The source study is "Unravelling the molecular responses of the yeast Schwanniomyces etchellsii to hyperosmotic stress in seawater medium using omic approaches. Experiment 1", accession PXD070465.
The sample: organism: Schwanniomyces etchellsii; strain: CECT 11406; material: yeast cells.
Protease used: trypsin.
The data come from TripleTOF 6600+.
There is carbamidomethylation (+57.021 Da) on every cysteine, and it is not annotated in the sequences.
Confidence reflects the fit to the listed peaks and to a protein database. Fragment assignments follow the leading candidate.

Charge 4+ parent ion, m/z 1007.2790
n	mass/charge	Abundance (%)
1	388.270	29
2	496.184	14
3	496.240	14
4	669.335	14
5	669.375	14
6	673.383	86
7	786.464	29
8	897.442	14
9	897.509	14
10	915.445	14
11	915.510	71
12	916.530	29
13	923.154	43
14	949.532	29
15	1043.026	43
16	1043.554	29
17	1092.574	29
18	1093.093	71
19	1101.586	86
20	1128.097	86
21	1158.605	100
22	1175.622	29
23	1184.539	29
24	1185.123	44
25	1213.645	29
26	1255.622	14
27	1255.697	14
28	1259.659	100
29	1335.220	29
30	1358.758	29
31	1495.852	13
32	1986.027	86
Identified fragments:
673.383 y7
786.464 y8 +L
915.510 y9 +E
1101.586 y10 +W
1158.605 y11 +G
1259.659 y12 +T
1358.758 y13 +V
1986.027 b20
1043.026 b21++ +V
1092.574 b22++ +V
1128.097 b23++ +A
923.154 b28+++
1213.645 b36+++
897.509 y9-H2O
1175.622 b24-H2O++
Suggested sequence: GDWPLATKLPLVGGHEGAGEVVAIGENVTGWELGDLAGIK
P(correct): 90%
Calculated monoisotopic mass: 4025.0898 Da | Precursor mass error: -0.7 ppm | Explained intensity: 67% | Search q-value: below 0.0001 | Measured neutral mass: 4025.087 Da | Residues whose order the peaks leave open: G1-E20, I24-N27, G34-L36, A37-K40